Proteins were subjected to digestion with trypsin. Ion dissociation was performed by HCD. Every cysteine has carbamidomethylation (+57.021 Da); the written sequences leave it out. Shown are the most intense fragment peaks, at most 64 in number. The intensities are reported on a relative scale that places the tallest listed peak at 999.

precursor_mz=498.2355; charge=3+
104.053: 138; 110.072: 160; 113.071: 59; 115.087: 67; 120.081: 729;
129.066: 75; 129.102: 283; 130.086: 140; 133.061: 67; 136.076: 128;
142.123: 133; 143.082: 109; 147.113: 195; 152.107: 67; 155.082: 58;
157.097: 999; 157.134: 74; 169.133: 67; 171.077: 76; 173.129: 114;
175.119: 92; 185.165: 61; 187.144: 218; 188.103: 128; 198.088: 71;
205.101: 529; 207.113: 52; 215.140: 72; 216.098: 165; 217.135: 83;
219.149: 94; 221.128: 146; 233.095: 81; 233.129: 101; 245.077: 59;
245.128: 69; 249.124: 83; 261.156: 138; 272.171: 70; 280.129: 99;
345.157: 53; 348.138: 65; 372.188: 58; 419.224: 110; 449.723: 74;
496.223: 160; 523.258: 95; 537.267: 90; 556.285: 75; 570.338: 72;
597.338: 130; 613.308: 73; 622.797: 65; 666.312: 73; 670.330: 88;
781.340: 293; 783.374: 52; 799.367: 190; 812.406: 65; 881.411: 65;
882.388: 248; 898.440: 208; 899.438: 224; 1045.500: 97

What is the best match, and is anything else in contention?
1) TMNTFVENHTNGK (near certain, 99%)

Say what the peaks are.
147.113: y1+, 419.224: y4+, 556.285: y5+, 670.330: y6+, 799.367: y7+, 898.440: y8+, 449.723: y8++, 1045.500: y9+, 523.258: y9++, 233.095: b2+, 129.102: y1-H2O+, 130.086: y1-NH3+, 881.411: y8-NH3+, 205.101: a2+, 104.053: imm M, 110.072: imm H, 120.081: imm F, 899.438: y8+ iso1

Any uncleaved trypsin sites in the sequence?
Count: 0.

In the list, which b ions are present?
b2.